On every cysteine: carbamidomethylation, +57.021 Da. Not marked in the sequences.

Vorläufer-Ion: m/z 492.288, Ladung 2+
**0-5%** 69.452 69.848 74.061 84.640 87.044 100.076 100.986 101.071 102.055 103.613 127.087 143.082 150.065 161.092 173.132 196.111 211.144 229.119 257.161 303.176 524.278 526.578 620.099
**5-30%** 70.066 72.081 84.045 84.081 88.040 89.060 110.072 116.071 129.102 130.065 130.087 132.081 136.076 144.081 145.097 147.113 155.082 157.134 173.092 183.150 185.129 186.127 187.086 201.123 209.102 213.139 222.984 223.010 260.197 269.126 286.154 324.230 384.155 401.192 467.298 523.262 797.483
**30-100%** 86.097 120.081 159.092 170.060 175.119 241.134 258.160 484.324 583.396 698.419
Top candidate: WVDVPLVR
Confidence: 99%
Molecular formula: C47H74N12O11
Monoisotopic mass: 982.5600 Da
Explained intensity: 50%
Backbone bonds with an ion: 5 of 7
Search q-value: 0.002
Neutral mass: 982.561 Da
Explained peaks:
| m/z | ion |
|---|---|
| 175.119 | y1 |
| 484.324 | y4 |
| 583.396 | y5 |
| 698.419 | y6 |
| 797.483 | y7 |
| 286.154 | b2 |
| 257.161 | y2-NH3 |
| 467.298 | y4-NH3 |
| 258.160 | a2 |
| 183.150 | PL-CO internal |
| 211.144 | PL internal |
| 70.066 | immonium P |
| 72.081 | immonium V |
| 86.097 | immonium L/I |
| 88.040 | immonium D |
| 159.092 | immonium W |

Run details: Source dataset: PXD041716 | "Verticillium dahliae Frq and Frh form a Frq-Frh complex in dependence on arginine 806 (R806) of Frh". The sample originates from Verticillium dahliae JR2. The sample: strain: JR2; material: mycelium; medium: simulated xylem medium; time: 2 days; extract: GFP pull-down eluate. The digestion used trypsin. The instrument was Q Exactive HF. Where isotope peaks gave a fragment's charge, it was converted to its singly charged m/z.